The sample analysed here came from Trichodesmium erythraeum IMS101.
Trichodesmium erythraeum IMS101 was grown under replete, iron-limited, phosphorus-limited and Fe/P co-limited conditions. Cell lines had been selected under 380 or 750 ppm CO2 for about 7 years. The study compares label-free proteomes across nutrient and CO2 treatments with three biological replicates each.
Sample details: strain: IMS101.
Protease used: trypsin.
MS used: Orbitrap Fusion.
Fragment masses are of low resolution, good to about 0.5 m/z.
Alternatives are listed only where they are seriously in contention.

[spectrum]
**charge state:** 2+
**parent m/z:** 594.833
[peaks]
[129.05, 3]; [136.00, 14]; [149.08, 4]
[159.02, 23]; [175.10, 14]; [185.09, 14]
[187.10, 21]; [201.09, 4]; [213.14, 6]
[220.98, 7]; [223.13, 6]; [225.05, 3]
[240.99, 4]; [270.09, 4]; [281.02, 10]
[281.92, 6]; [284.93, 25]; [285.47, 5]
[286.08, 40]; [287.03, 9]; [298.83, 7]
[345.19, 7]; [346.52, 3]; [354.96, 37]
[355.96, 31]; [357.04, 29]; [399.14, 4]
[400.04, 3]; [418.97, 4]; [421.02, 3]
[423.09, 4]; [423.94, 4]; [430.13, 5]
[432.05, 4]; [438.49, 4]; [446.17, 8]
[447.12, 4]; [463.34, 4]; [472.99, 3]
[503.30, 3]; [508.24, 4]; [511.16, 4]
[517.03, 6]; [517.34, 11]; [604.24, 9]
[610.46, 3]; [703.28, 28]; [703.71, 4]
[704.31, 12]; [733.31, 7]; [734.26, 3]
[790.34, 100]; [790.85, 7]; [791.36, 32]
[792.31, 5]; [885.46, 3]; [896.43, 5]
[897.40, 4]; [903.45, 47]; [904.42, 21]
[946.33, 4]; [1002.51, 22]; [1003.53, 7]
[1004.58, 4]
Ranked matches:
1) SVVISGEATAVR (almost certain)
PTMs: none
Monoisotopic mass: 1187.6510 Da
Share of listed intensity explained: 48%
Cleavages seen: 8 of 11
Neutral mass: 1187.651 Da
Annotation:
175.10 y1
345.19 y3
446.17 y4
517.34 y5
703.28 y7
790.34 y8
903.45 y9
1002.51 y10
187.10 b2
286.08 b3
399.14 b4
885.46 y9-H2O
159.02 a2
904.42 y9 isotope
1003.53 y10 isotope